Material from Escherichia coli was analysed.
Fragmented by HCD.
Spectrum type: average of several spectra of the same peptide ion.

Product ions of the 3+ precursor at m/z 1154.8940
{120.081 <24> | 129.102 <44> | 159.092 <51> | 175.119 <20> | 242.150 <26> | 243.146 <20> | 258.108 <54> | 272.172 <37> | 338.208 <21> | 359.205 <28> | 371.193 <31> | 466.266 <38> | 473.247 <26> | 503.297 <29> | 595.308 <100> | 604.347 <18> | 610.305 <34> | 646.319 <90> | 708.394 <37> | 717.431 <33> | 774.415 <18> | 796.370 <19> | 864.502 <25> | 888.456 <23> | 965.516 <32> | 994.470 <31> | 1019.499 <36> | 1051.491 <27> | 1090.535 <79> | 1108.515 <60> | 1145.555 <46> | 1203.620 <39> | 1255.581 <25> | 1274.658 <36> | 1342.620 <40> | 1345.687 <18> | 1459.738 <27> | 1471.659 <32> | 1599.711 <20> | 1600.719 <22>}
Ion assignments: imm. F (120.08); y1-H2O (129.10); imm. W (159.09); b2 (243.15); b4 (503.30); b5 (604.35); y5 (646.32); b6 (717.43); y6 (774.42); b7 (864.50); y7 (888.46); y8 (1019.50); y9 (1090.54); y10 (1203.62); y11 (1274.66); y12 (1345.69); y13 (1459.74)
Leading candidate: KNFITLFTGN[+0.9840]ETSDTWFNAAIAMNKPWSEK
Certainty: probable
Lower-ranked matches: KNFITLFTGNETSDTWFN[+0.9840]AAIAMNKPWSEK [unlikely]
The site of the modification is ambiguous.
Mods: deamidation on N10
Monoisotopic mass: 3461.6602 Da
Explained intensity: 43%
Species: Escherichia coli